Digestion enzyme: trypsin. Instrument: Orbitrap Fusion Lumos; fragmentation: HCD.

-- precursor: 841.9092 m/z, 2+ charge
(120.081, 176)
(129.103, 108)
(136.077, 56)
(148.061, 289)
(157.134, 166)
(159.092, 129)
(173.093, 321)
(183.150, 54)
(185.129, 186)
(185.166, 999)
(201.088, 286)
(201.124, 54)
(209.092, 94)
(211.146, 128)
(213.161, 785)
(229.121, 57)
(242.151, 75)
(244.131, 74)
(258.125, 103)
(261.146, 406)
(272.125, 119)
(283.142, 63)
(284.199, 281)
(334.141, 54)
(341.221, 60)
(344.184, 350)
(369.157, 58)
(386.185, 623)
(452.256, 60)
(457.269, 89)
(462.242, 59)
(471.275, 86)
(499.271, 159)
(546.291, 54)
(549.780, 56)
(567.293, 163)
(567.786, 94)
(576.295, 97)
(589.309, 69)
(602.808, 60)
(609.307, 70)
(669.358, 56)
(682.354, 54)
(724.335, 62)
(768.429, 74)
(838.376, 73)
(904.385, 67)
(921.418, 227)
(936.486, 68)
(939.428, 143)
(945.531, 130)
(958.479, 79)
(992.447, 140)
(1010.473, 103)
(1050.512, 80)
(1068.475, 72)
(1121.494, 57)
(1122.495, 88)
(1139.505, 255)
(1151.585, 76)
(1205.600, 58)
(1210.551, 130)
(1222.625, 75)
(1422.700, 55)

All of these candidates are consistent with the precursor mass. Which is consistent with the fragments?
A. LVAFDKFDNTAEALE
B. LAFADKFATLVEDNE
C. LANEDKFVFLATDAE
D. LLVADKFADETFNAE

A, that is, LVAFDKFDNTAEALE. Matching b and y ions: 10 for A, 2 for B, 3 for C and 1 for D.

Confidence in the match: very likely, 90%
Annotation:
120.081,F immonium
148.061,y1
157.134,int AL-CO
173.093,int TA
185.129,int AL
185.166,a2
201.088,int AE
213.161,b2
244.131,int DK
261.146,y2
272.125,int AEA
284.199,b3
334.141,int AFD
546.291,b5
567.293,b10-H2O^2+
567.786,b10-NH3^2+
576.295,b10^2+
602.808,b11-H2O^2+
936.486,b8
1151.585,b10
1205.600,b11-NH3
1222.625,b11
1422.700,b13